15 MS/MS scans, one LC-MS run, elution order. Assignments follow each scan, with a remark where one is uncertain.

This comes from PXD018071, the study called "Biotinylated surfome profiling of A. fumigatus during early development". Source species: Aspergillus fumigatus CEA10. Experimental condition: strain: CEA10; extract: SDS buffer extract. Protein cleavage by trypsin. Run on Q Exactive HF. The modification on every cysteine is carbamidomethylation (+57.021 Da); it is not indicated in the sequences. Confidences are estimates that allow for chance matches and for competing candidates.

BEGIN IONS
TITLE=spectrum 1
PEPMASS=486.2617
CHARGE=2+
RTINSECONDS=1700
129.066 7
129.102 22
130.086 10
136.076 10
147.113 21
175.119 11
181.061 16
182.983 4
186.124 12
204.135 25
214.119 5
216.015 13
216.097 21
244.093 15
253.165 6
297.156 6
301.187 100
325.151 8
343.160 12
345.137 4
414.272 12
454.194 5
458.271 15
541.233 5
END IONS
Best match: SQENVIPGK (confidence 0.95)
Mods: none | Elemental formula: C41H70N12O15 | Intensity explained: 75% | From protein: Uncharacterized protein (KXV57_004255, A0A8H4IEW4) | Location: 495-503 | Organism: Aspergillus fumigatus
Fragment annotation: [(147.113, "y1"), (204.135, "y2"), (301.187, "y3"), (414.272, "y4"), (216.097, "b2"), (345.137, "b3"), (129.102, "y1-H2O"), (130.086, "y1-NH3"), (186.124, "y2-H2O"), (541.233, "b5-NH3"), (214.119, "NV internal"), (244.093, "EN internal"), (325.151, "ENV-H2O internal"), (343.160, "ENV internal")]

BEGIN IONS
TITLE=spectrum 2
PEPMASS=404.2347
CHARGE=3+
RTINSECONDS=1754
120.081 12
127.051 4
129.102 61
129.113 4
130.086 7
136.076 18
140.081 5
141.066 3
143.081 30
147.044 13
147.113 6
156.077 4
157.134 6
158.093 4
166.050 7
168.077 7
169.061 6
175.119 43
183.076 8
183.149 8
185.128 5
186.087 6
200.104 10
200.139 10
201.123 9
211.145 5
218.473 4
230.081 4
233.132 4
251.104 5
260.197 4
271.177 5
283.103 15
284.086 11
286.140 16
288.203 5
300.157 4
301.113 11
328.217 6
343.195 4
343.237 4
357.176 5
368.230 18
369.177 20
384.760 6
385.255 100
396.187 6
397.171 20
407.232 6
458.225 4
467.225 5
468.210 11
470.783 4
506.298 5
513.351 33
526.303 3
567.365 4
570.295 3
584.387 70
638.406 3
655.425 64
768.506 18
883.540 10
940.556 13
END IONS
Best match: AAQGDLAAKPIR (confidence 0.99)
Mods: none | Elemental formula: C52H91N17O16 | Intensity explained: 63% | From protein: Hyaluronan/mRNA-binding protein domain-containing protein (KXV57_006354, A0A229WMU7) | Location: 184-195 | Organism: Aspergillus fumigatus
Fragment annotation: [(175.119, "y1"), (288.203, "y2"), (385.255, "y3"), (513.351, "y4"), (584.387, "y5"), (655.425, "y6"), (328.217, "y6(2+)"), (768.506, "y7"), (384.760, "y7(2+)"), (883.540, "y8"), (940.556, "y9"), (470.783, "y9(2+)"), (143.081, "b2"), (158.093, "y1-NH3"), (271.177, "y2-NH3"), (368.230, "y3-NH3"), (567.365, "y5-NH3"), (526.303, "y10-NH3(2+)"), (157.134, "LA-CO internal"), (183.149, "PI-CO internal"), (185.128, "LA internal"), (186.087, "QG internal"), (200.104, "AQ internal"), (200.139, "AK internal"), (211.145, "PI internal"), (286.140, "GDL internal"), (300.157, "DLA internal"), (301.113, "QGD internal"), (357.176, "GDLA internal"), (129.113, "immonium R")]

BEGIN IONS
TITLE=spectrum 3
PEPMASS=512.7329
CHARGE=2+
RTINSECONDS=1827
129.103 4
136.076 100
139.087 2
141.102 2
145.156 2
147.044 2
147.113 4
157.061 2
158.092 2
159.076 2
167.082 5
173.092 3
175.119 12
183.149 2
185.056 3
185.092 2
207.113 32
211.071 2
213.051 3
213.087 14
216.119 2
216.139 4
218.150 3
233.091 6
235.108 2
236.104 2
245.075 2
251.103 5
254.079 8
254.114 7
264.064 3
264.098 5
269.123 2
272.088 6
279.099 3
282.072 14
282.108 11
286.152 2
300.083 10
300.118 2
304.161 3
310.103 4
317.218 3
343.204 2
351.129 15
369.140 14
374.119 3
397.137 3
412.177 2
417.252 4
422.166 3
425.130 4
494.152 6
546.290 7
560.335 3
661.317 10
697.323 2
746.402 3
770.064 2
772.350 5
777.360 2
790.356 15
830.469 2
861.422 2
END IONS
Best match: AYEDEIER (confidence 0.95)
Mods: none | Elemental formula: C43H65N11O18 | Intensity explained: 47% | From protein: THO complex subunit 2 (KXV57_003695, A0A9P8NKN3) | Location: 1299-1306 | Organism: Aspergillus fumigatus
Fragment annotation: [(175.119, "y1"), (304.161, "y2"), (546.290, "y4"), (661.317, "y5"), (790.356, "y6"), (235.108, "b2"), (158.092, "y1-NH3"), (286.152, "y2-H2O"), (772.350, "y6-H2O"), (207.113, "a2"), (245.075, "ED internal"), (374.119, "EDE internal"), (136.076, "immonium Y")]

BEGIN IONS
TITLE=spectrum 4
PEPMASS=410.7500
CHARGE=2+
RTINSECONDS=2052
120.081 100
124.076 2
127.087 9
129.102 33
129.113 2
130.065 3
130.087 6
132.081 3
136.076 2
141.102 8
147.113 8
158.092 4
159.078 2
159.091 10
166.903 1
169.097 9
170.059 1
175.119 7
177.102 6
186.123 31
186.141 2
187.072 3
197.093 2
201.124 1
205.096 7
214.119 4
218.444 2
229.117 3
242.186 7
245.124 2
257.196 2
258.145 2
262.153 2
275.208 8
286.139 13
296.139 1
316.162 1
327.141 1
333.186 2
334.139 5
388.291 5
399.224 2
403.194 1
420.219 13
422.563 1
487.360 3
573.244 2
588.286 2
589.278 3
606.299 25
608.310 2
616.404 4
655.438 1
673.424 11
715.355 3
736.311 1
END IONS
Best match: FGEVLKK (confidence 0.95)
Mods: none | Elemental formula: C39H65N9O10 | Intensity explained: 57% | From protein: Nucleolar protein 56 (NOP56, A0A229XR94) | Location: 400-406 | Organism: Aspergillus fumigatus
Fragment annotation: [(147.113, "y1"), (275.208, "y2"), (388.291, "y3"), (487.360, "y4"), (616.404, "y5"), (673.424, "y6"), (205.096, "b2"), (334.139, "b3"), (129.102, "y1-H2O"), (130.087, "y1-NH3"), (257.196, "y2-H2O"), (177.102, "a2"), (159.078, "GE-CO internal"), (187.072, "GE internal"), (201.124, "EV-CO internal"), (229.117, "EV internal"), (242.186, "LK internal"), (286.139, "GEV internal"), (399.224, "GEVL internal"), (120.081, "immonium F")]

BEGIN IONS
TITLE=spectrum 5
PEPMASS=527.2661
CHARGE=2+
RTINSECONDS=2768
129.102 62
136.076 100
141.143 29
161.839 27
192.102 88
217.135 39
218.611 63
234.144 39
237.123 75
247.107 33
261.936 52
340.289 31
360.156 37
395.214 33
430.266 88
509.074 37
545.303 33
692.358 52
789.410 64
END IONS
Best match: YTPFDPVSK (confidence 0.98)
Mods: none | Elemental formula: C50H72N10O15 | Intensity explained: 63%
Fragment annotation: [(234.144, "y2"), (430.266, "y4"), (545.303, "y5"), (692.358, "y6"), (789.410, "y7"), (395.214, "y7(2+)"), (129.102, "y1-H2O"), (247.107, "b2-H2O"), (237.123, "a2"), (360.156, "PFD internal"), (136.076, "immonium Y")]

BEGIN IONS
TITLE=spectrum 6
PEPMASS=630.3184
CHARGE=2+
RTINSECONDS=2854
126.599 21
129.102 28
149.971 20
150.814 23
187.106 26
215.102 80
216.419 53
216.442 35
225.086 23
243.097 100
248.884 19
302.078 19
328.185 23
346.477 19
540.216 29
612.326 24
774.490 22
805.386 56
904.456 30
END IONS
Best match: unidentified

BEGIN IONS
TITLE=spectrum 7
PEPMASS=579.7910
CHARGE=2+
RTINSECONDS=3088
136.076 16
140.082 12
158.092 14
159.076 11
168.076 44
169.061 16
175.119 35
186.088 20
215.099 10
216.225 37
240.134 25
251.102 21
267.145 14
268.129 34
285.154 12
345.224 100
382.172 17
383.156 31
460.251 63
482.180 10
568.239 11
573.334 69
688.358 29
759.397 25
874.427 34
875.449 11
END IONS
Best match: none found

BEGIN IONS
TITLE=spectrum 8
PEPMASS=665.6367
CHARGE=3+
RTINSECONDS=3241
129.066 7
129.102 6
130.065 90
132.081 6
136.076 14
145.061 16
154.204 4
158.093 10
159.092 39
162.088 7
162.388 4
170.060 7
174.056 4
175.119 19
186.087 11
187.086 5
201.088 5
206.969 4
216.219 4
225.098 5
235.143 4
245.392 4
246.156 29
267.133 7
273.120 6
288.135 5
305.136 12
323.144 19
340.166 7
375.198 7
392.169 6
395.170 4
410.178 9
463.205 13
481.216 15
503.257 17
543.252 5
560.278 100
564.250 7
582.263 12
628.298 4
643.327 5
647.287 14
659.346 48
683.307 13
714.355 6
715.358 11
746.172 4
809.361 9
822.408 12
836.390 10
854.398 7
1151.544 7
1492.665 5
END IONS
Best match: no confident match

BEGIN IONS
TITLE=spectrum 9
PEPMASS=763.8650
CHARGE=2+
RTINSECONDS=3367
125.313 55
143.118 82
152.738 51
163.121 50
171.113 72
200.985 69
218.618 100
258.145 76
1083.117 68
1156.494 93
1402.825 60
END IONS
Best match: GLSISFVSSEEDEK (confidence 0.60)
Fragment annotation: [(1156.494, "y10"), (171.113, "b2"), (258.145, "b3"), (143.118, "a2")]

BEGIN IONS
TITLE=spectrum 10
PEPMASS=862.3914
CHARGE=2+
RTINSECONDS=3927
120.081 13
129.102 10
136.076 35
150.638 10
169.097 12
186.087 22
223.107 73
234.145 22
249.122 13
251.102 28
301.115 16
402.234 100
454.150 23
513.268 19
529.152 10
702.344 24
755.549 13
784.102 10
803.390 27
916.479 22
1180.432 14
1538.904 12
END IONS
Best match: SYNADADALTGDQPASK (confidence 0.90)
Mods: none | Elemental formula: C71H110N20O30 | Intensity explained: 77% | From protein: Nucleolar protein 58 (nop58, Q4WYK9) | Location: 439-455 | Organism: Aspergillus fumigatus
Fragment annotation: [(234.145, "y2"), (402.234, "y4"), (702.344, "y7"), (803.390, "y8"), (916.479, "y9"), (251.102, "b2"), (129.102, "y1-H2O"), (513.268, "y5-NH3"), (223.107, "a2"), (169.097, "PA internal"), (186.087, "NA internal"), (301.115, "NAD internal"), (136.076, "immonium Y")]

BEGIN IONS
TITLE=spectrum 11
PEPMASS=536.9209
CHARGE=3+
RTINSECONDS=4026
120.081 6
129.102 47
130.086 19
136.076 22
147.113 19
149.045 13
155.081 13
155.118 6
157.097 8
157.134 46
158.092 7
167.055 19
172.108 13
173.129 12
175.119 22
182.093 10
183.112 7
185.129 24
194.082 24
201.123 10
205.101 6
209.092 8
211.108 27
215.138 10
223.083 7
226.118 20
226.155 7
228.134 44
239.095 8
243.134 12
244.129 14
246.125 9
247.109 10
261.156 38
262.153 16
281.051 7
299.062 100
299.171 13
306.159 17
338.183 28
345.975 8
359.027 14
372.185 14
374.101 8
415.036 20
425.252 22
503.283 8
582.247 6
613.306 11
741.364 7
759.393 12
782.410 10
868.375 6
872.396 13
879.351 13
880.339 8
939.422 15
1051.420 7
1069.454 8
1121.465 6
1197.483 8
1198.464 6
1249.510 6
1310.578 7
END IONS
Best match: unassigned

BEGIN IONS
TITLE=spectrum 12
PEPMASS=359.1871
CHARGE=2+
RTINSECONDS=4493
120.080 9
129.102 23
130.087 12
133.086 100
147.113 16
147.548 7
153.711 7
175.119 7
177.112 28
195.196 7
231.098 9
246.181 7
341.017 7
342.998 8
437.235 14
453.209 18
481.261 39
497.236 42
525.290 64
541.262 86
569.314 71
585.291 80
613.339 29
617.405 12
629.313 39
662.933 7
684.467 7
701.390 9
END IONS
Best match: not identified

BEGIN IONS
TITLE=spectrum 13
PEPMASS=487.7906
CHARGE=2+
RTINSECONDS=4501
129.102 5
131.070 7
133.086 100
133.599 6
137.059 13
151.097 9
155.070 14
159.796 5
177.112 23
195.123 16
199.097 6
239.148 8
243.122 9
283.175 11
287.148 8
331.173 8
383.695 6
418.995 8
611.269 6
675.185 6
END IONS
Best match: none found

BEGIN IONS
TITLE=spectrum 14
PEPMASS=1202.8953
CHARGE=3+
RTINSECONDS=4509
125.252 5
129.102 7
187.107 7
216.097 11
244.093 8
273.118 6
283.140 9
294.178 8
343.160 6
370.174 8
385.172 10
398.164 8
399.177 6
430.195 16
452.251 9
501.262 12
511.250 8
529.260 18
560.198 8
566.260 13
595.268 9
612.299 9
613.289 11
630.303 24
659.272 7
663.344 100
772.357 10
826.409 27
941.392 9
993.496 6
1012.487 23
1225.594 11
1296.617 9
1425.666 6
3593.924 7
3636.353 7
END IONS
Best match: SVENVTPADPANPDSMEVISQEAGGVWYPNSAFK (confidence 0.90)
Mods: none | Elemental formula: C158H236N40O55S | Intensity explained: 84% | From protein: Acetyl-CoA carboxylase (CUT6, A0A9P8NP38) | Location: 1929-1962 | Organism: Aspergillus fumigatus
Fragment annotation: [(294.178, "y2"), (452.251, "y4"), (663.344, "y6"), (826.409, "y7"), (1012.487, "y8"), (1225.594, "y11"), (1296.617, "y12"), (1425.666, "y13"), (187.107, "b2"), (430.195, "b4"), (529.260, "b5"), (630.303, "b6"), (129.102, "y1-H2O"), (511.250, "b5-H2O"), (612.299, "b6-H2O"), (613.289, "b6-NH3"), (501.262, "a5"), (216.097, "SQ internal"), (244.093, "EN internal"), (273.118, "NSA internal"), (283.140, "PAN internal"), (343.160, "VEN internal"), (370.174, "PNSA internal"), (385.172, "TPAD internal"), (398.164, "DPAN internal"), (560.198, "PDSME internal"), (659.272, "PDSMEV internal")]

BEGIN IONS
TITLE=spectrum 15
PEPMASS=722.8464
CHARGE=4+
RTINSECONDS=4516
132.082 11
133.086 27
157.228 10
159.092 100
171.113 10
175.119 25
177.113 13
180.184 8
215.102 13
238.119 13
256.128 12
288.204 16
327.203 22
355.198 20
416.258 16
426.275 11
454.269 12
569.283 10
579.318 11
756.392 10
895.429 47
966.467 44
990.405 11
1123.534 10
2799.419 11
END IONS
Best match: no peptide assigned